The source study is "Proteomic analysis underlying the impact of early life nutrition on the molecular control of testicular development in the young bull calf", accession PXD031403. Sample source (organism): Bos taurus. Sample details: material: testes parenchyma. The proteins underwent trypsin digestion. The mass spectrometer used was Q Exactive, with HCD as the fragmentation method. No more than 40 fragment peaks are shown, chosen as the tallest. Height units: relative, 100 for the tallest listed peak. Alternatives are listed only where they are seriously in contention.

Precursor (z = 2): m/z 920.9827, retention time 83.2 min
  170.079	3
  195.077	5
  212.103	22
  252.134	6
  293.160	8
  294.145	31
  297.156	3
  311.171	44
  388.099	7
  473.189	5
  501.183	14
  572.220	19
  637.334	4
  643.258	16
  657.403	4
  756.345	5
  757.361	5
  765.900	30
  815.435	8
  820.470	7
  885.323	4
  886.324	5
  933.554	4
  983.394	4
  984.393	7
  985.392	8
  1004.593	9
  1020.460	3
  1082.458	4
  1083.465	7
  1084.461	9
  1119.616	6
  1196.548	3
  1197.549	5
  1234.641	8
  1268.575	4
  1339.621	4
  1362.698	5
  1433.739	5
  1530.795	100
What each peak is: y5 657.403, y6 +Y 820.470, y7 +L 933.554, y8 +A 1004.593, y9 +D 1119.616, y10 +D 1234.641, y11 +Q 1362.698, y12 +A 1433.739, y13 +P 1530.795, y13^2+ 765.900, y14^2+ +V 815.435, b2 +NP 212.103, b3 +V 311.171, b2-17 195.077, b3-18 293.160, b3-17 294.145, internal-PAQ 297.156
Peptide candidates:
1. NPVPAQDDALYQQLLR - 99%
Molecular formula: C81H129N23O26; Monoisotopic mass: 1839.9479 Da; Bonds covered: 10 of 15; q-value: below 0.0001; Protein: Chloride intracellular channel protein 3 (CLIC3, A6QL90)